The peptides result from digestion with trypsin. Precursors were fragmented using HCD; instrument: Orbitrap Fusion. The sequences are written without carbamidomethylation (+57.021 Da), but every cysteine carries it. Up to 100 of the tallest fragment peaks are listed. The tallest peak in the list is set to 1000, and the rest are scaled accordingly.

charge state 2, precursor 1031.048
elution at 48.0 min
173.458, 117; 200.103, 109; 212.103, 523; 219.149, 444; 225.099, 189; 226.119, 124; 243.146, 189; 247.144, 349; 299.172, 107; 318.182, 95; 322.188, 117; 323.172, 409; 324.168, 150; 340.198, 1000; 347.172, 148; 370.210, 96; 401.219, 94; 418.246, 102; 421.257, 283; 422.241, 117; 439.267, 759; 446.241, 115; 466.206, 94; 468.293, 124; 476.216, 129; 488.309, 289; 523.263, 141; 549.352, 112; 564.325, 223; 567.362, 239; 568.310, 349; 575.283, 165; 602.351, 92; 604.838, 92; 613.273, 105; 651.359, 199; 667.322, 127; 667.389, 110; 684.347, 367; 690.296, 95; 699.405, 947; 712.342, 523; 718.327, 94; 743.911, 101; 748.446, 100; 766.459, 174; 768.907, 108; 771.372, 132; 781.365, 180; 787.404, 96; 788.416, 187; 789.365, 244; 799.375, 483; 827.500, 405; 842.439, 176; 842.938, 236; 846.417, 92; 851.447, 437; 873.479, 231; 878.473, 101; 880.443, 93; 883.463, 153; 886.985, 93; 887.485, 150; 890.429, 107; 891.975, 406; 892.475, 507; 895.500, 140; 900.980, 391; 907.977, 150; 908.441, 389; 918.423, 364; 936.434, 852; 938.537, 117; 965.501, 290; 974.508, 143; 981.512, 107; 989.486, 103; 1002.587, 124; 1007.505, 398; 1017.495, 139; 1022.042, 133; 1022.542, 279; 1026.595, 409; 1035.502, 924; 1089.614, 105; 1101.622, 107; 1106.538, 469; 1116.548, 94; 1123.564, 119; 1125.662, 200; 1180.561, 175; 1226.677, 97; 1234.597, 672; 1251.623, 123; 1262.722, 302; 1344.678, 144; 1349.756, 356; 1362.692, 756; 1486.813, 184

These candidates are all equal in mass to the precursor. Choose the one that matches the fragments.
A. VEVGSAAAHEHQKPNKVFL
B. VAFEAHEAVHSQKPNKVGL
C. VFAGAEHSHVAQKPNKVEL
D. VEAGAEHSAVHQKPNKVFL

C; VFAGAEHSHVAQKPNKVEL. The counts of b and y ions that match are 5 for A, 3 for B, 27 for C and 5 for D.

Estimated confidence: very high, 99%
Matched peaks:
  340.198 int(KPN)
  699.405 y6
  1035.502 b10
  936.434 b9
  439.267 int(PNKV)
  1362.692 b13
  1234.597 b12
  212.103 int(PN)
  712.342 b7
  892.475 b17-NH3++
  799.375 b8
  1106.538 b11
  219.149 a2
  851.447 b16++
  1026.595 y9
  891.975 b17-H2O++
  827.500 y7
  1007.505 a10
  900.980 b17++
  908.441 a9
  684.347 a7
  918.423 b9-H2O
  1349.756 y12
  247.144 b2
  568.310 int(PNKVE)
  1262.722 y11
  965.501 b18++
  488.309 y4
  1022.542 precursor-NH3++
  842.938 b16-NH3++
  1125.662 y10
  225.099 int(HS)
  243.146 int(NK)
  1486.813 y13
  781.365 b8-H2O
  842.439 b16-H2O++
  575.283 b6
  324.168 int(SHV)
  907.977 y17++
  347.172 int(FAGA)
  1344.678 b13-H2O
  1017.495 b10-H2O
  1022.042 precursor-H2O++
  468.293 int(KPNK)
  938.537 y8-NH3
  446.241 b5
  200.103 int(AQ)
  981.512 y18++
  299.172 int(VAQ)
  418.246 a5
  743.911 y13++
  787.404 b15++
  318.182 b3
  602.351 y5